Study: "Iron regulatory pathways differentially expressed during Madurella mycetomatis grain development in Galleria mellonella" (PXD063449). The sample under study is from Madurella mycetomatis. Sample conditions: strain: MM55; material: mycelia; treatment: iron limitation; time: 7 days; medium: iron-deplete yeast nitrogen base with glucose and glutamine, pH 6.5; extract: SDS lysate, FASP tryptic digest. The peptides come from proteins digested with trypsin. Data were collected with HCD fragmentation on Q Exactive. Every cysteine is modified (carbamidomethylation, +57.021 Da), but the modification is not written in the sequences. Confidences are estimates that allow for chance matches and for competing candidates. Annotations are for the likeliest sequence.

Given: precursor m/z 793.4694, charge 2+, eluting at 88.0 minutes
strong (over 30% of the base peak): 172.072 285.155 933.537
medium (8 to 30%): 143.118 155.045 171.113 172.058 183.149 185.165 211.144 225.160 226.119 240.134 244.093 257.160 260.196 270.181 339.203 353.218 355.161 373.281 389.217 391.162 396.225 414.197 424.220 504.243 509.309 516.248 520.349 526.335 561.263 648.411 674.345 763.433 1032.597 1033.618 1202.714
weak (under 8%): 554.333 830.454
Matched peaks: 260.20: y(2) +LK, 373.28: y(3) +L, 520.35: y(4) +F, 648.41: y(5) +Q, 763.43: y(6) +D, 933.54: y(8) +GI, 1032.60: y(9) +V, 1202.71: y(11) +GL, 172.07: b(2) +GN, 285.16: b(3) +I, 554.33: b(6) +VGL, 155.05: b(2)-17, 424.22: b(5)-17, 257.16: a(3), 526.34: a(6), 143.12: int(GL-28), 171.11: int(GL), 244.09: int(DQ), 270.18: int(IVG), 389.22: int(QFL), 391.16: int(DQF), 414.20: int(GIDQ), 504.24: int(IDQF)
Suggested sequence: GNIVGLVGIDQFLLK (0.99)
Modifications: none
Elemental formula: C74H124N18O20
Precursor mass error: +0.2 ppm
Bonds covered: 10 of 14
Source protein: Elongation factor 2 (MMYC01_204380, A0A175W8E2)
Residues: 452-466
Taxon: Madurella mycetomatis
Measured neutral mass: 1584.924 Da